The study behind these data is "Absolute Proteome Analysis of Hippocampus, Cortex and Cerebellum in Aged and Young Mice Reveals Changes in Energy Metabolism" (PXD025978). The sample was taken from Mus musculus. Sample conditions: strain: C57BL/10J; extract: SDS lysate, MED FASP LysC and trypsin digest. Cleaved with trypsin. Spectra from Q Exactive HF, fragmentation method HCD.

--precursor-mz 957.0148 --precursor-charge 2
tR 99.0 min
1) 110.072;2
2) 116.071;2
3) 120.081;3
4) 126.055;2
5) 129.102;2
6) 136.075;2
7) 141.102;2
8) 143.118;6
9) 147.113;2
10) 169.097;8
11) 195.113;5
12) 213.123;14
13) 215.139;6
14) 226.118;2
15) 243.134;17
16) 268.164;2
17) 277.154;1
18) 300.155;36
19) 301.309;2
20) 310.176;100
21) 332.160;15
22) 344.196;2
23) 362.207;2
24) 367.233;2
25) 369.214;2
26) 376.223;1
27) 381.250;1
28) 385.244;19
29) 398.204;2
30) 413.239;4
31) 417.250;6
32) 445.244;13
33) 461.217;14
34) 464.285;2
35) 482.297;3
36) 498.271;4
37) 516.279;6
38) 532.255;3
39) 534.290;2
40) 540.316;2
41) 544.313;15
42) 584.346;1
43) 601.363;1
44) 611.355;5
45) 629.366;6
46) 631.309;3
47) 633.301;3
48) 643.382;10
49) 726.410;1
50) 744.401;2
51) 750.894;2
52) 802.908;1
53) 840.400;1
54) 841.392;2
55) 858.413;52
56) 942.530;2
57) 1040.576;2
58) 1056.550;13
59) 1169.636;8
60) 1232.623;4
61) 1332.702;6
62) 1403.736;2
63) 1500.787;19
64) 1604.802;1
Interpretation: LEGIPAYIVVPQTAPNCK [0.99]
Chemical formula: C87H141N21O25S | Precursor error: +1.2 ppm | Share of listed intensity explained: 56% | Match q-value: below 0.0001 | From protein: Serine racemase (Srr, Q9QZX7) | Protein positions: 97-114 | Precursor neutral mass: 1912.015 Da | Residues the ladder does not order: L1-E2, P11-Q12, P15-C17
Marked peaks: y1+ +K (147.113), y4+ +PNC (461.217), y5+ +A (532.255), y6+ +T (633.301), y8+ +PQ (858.413), y10+ +VV (1056.550), y11+ +I (1169.636), y12+ +Y (1332.702), y13+ +A (1403.736), y14+ +P (1500.787), y14++ (750.894), b2+ +LE (243.134), b3+ +G (300.155), b4+ +I (413.239), y1-H2O+ (129.102), y8-H2O+ (840.400), y8-NH3+ (841.392), a2+ (215.139), a4+ (385.244), int. GIP (268.164), int. PAY (332.160), int. YIV (376.223), int. PQTA (398.204), int. IPAY (445.244), int. PAYIV (544.313), int. PAYIVV (643.382), imm(Y) (136.075)